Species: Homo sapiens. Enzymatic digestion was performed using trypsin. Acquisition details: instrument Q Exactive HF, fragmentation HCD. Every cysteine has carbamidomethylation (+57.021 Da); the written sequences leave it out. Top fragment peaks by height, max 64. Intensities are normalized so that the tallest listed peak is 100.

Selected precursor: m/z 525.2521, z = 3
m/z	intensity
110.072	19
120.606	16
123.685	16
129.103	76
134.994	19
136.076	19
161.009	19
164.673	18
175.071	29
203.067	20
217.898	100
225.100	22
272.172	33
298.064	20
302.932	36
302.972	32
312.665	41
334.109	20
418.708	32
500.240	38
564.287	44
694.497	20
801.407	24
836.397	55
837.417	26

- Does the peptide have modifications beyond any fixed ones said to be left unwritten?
  No modifications to list.

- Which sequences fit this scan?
  DSMLKYPDSHQPR
Assignment confidence: 0.99

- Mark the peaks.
  H immonium: 110.072
Y immonium: 136.076
a2: 175.071
b2: 203.067
int(SH): 225.100
y2: 272.172
y5^2: 312.665
b3: 334.109
y7^2: 418.708
y8^2: 500.240
y9^2: 564.287
y7: 836.397

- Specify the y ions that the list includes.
  y2, y5, y7, y8 and y9.